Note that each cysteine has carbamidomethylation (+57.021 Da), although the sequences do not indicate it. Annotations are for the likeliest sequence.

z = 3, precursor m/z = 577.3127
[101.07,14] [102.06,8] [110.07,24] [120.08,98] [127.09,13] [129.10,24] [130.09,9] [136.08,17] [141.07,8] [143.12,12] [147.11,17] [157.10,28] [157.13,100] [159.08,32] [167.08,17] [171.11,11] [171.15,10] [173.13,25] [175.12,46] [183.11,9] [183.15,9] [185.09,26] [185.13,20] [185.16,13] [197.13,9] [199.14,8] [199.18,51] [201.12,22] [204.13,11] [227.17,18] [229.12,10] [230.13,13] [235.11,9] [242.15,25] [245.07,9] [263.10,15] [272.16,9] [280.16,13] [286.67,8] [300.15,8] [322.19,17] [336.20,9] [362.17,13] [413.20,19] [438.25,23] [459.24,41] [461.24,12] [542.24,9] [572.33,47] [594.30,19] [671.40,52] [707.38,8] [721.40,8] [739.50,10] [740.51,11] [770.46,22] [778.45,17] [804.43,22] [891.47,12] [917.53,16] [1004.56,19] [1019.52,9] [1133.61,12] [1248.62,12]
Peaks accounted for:
102.06 → imm(E)
110.07 → imm(H)
120.08 → imm(F)
157.10 → int(PS-CO)
157.13 → a2
167.08 → int(PS-H2O)
171.15 → int(VV-CO)
173.13 → int(SL-CO)
175.12 → y1
183.11 → int(SL-H2O)
185.09 → int(PS)
185.13 → b2
199.14 → int(VV)
201.12 → int(SL)
229.12 → int(LD)
230.13 → y3²⁺
235.11 → int(SF)
245.07 → int(DE)
286.67 → y4²⁺
322.19 → y2
336.20 → y5²⁺
459.24 → y3
542.24 → int(PSLDE)
572.33 → y4
671.40 → y5
770.46 → y6
917.53 → y7
1004.56 → y8
1133.61 → y9
1248.62 → y10
Best hit: AIPSLDESFVVIHFR
Assignment confidence: secure, 99%
Lower-ranked matches: -
Mods: none
Molecular formula: C81H124N20O22
Theoretical neutral mass: 1728.9199 Da
Error: -2.1 ppm
Matched intensity: 59%
Bond coverage: 11 of 14
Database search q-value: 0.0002
Neutral mass: 1728.916 Da
Stretches of unproven order: A1-I2, P3-L5

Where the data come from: Digestion enzyme: trypsin. Fragmentation: HCD; instrument: Q Exactive HF.